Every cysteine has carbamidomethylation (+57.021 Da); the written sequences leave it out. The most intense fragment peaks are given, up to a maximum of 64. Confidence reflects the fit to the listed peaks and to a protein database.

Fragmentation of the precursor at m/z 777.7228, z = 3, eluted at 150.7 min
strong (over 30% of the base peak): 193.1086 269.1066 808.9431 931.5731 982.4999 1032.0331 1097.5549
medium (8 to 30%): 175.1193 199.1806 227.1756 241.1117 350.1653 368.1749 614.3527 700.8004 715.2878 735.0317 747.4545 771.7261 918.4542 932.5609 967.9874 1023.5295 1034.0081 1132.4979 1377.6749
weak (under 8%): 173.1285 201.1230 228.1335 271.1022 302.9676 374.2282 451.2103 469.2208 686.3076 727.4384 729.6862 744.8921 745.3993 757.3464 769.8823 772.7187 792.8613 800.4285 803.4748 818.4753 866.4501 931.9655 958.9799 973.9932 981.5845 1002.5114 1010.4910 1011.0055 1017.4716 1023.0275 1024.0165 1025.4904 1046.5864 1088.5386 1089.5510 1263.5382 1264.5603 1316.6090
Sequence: HMVTMDGVREEDLAPFSLRK (firm)
Mods: none
Molecular formula: C100H163N29O31S2
Mass error: -2.0 ppm
Intensity explained: 65%
Fragment annotation: 747.4545 [y(6)+], 374.2282 [y(6)++], 818.4753 [y(7)+], 931.5731 [y(8)+], 1046.5864 [y(9)+], 808.9431 [y(14)++], 866.4501 [y(15)++], 931.9655 [y(16)++], 982.4999 [y(17)++], 1032.0331 [y(18)++], 1097.5549 [y(19)++], 269.1066 [b(2)+], 368.1749 [b(3)+], 469.2208 [b(4)+], 715.2878 [b(6)+], 700.8004 [b(12)++], 757.3464 [b(13)++], 792.8613 [b(14)++], 800.4285 [y(14)-NH3++], 973.9932 [y(17)-NH3++], 1023.0275 [y(18)-H2O++], 1023.5295 [y(18)-NH3++], 1088.5386 [y(19)-H2O++], 350.1653 [b(3)-H2O+], 451.2103 [b(4)-H2O+], 241.1117 [a(2)+], 771.7261 [prec-H2O+++], 173.1285 [internal-VT-CO], 201.1230 [internal-VT]

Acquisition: The sample was obtained from Homo sapiens. Sample details: material: high-grade serous ovarian tumour tissue; clinical group: high-grade serous ovarian cancer. Digestion enzyme: trypsin. Fragmentation technique: HCD.